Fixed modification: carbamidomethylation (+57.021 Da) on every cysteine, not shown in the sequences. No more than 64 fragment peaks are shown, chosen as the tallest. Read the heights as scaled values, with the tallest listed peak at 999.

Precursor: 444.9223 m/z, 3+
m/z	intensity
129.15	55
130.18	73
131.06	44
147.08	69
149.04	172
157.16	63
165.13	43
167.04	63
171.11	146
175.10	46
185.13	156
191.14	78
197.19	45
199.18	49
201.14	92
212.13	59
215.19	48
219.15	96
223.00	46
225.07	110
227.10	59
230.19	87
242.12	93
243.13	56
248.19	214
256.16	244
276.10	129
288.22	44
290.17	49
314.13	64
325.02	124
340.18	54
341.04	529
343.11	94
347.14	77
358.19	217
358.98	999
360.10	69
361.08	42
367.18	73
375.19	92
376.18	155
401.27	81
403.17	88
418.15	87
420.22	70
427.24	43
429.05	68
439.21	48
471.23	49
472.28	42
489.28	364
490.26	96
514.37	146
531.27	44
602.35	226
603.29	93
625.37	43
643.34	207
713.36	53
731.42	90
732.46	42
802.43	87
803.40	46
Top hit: IAAFQAEILQTK
Conf.: secure, 99%
Elemental formula: C61H101N15O18
Calculated monoisotopic mass: 1331.7449 Da
Mass error: +0.1 ppm
Bonds covered: 8 of 11
Precursor neutral mass: 1331.745 Da
Residues the ladder does not order: I1-A2, A6-I8
Peak labels: 129.15: y1-H2O | 147.08: y1 | 157.16: a2 | 185.13: b2 | 230.19: y2-H2O | 248.19: y2 | 256.16: b3 | 358.19: y3-H2O | 375.19: a4 | 376.18: y3 | 403.17: b4 | 489.28: y4 | 490.26: y4 isotope | 531.27: b5 | 602.35: y5 or b6 | 731.42: y6 or b7 | 802.43: y7 | 803.40: y7 isotope

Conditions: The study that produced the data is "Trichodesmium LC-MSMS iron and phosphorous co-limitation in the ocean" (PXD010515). Derived from Trichodesmium erythraeum IMS101. The digestion used trypsin. Mass spectrometer used: Orbitrap Fusion. MS2 resolution: low (0.5 m/z tolerance).